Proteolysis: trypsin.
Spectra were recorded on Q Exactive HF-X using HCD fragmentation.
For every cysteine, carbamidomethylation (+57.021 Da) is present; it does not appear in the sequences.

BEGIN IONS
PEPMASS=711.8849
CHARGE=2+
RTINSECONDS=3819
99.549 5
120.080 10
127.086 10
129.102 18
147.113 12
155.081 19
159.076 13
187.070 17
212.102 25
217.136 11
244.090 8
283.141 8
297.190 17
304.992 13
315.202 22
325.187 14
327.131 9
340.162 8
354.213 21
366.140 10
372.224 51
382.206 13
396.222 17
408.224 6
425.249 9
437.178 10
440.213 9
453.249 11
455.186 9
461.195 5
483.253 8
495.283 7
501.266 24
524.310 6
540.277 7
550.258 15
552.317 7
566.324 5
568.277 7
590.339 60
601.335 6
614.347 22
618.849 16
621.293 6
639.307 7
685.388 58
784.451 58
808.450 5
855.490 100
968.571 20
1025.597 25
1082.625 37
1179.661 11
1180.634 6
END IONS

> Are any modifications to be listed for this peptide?
No reportable modification.

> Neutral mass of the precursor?
1421.755 Da, i.e. (m/z − 1.00728) × 2.

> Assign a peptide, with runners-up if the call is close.
#1 DAGPGGLAVAIEGPAK (very high)

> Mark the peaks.
147.113: y(1) +K
315.202: y(3) +PA
372.224: y(4) +G
501.266: y(5) +E
614.347: y(6) +I
685.388: y(7) +A
784.451: y(8) +V
855.490: y(9) +A
968.571: y(10) +L
1025.597: y(11) +G
1082.625: y(12) +G
1179.661: y(13) +P
590.339: y(13)^2
618.849: y(14)^2 +G
187.070: b(2) +DA
244.090: b(3) +G
455.186: b(6) +PGG
568.277: b(7) +L
639.307: b(8) +A
129.102: y(1)-H2O
297.190: y(3)-H2O
354.213: y(4)-H2O
483.253: y(5)-H2O
437.178: b(6)-H2O
550.258: b(7)-H2O
621.293: b(8)-H2O
159.076: a(2)
540.277: a(7)
127.086: internal GP-CO
155.081: internal GP
212.102: internal GPG
283.141: internal AGPG
325.187: internal PGGL
396.222: internal PGGLA

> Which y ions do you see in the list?
y1, y3, y4, y5, y6, y7, y8, y9, y10, y11, y12, y13 and y14.

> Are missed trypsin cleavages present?
There are none.

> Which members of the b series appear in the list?
b2, b3, b6, b7 and b8.

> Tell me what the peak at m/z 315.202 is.
m/z 315.202 = y(3); the last 3 residues (PAK), charge 1+.